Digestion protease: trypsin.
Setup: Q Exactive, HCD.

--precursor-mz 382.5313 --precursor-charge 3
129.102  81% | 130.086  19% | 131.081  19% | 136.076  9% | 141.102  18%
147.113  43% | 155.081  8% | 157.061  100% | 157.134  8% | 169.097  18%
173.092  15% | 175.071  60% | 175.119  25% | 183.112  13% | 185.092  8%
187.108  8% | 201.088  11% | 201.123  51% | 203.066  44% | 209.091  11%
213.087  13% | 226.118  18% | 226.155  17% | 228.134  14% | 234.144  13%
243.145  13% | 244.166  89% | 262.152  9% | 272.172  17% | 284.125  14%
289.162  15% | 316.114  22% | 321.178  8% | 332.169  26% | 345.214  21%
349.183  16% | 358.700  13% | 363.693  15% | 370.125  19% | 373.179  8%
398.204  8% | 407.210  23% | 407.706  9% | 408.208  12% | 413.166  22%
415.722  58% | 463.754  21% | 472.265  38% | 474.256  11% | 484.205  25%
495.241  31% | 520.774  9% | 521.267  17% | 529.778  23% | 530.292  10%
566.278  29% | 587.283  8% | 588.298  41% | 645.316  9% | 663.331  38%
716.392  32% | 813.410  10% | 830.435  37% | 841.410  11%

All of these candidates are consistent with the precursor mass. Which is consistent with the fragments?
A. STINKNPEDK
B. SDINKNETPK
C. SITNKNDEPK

The peptide is SDINKNETPK (B).

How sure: 99%
Explained peaks: y1 +K = 147.113 | y2 +P = 244.166 | y3 +T = 345.214 | y4 +E = 474.256 | y5 +N = 588.298 | y6 +K = 716.392 | y6²⁺ = 358.700 | y7 +N = 830.435 | y7²⁺ = 415.722 | y8²⁺ +I = 472.265 | y9²⁺ +D = 529.778 | b2 +SD = 203.066 | y1-H2O = 129.102 | y1-NH3 = 130.086 | y2-H2O = 226.155 | y7-NH3 = 813.410 | y7-NH3²⁺ = 407.210 | y8-NH3²⁺ = 463.754 | y9-H2O²⁺ = 520.774 | y9-NH3²⁺ = 521.267 | b4-NH3 = 413.166 | a2 = 175.071 | internal IN = 228.134 | internal NK = 243.145